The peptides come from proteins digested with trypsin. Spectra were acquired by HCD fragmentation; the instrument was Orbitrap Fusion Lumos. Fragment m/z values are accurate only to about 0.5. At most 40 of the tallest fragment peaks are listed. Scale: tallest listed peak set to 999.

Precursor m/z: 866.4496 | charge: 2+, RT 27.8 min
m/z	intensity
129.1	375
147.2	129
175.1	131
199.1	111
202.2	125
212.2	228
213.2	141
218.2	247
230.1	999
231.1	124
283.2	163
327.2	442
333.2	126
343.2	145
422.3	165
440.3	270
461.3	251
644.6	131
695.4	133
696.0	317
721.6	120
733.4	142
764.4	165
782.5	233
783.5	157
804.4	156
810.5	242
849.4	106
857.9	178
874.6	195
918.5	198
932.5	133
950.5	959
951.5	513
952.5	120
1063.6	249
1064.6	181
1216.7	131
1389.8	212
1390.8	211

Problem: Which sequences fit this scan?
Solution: DNLPTKLPNYDKDAK
Certainty: very high, 99%
Lower-ranked matches: none found

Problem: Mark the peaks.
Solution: 129.1 [y1-H2O], 147.2 [y1], 202.2 [a2], 212.2 [b2-H2O], 218.2 [y2], 230.1 [b2], 333.2 [y3], 343.2 [b3], 422.3 [b4-H2O], 440.3 [b4], 461.3 [y4], 695.4 [y12(2+)], 764.4 [b7-H2O], 782.5 [b7], 932.5 [y8-H2O], 950.5 [y8], 951.5 [y8+i], 1063.6 [y9], 1064.6 [y9+i], 1389.8 [y12], 1390.8 [y12+i]